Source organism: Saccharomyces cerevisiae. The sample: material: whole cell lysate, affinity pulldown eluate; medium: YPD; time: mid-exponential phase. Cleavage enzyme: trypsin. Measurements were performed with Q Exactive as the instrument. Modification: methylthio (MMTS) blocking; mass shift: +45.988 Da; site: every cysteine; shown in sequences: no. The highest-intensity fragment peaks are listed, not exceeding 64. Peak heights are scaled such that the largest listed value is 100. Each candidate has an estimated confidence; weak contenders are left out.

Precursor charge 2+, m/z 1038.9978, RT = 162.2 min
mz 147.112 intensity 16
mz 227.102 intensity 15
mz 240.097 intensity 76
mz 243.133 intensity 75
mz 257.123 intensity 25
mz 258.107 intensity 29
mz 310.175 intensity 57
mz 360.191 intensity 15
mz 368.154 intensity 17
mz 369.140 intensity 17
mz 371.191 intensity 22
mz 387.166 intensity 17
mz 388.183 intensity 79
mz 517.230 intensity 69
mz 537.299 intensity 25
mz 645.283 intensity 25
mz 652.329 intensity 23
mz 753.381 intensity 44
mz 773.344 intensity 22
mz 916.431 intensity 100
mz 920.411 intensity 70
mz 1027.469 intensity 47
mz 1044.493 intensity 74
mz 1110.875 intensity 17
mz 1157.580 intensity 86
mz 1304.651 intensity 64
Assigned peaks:
m/z 916.431: y7
m/z 1157.580: y9
m/z 388.183: b3
m/z 240.097: int EQ-18
m/z 243.133: int LE
m/z 1044.493: y8
m/z 920.411: b7
m/z 517.230: b4
m/z 1304.651: y10
m/z 310.175: y2
m/z 1027.469: y8-17
m/z 753.381: y6
m/z 258.107: int EQ
m/z 257.123: int QQ
m/z 537.299: y4
m/z 645.283: b5
m/z 652.329: y5
m/z 773.344: b6
m/z 371.191: int LEQ
m/z 147.112: y1
m/z 360.191: a3
Proposed sequence: [Gln->pyro-Glu]-QYLEQQFLQYTDNLYK
P(correct): 99%
Lower-ranked matches: none found
Elemental formula: C97H137N21O30; Monoisotopic mass: 2075.9840 Da; Error: -1.4 ppm; Matched intensity: 93%; Bond coverage: 12 of 15; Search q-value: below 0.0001; Taxon: Saccharomyces cerevisiae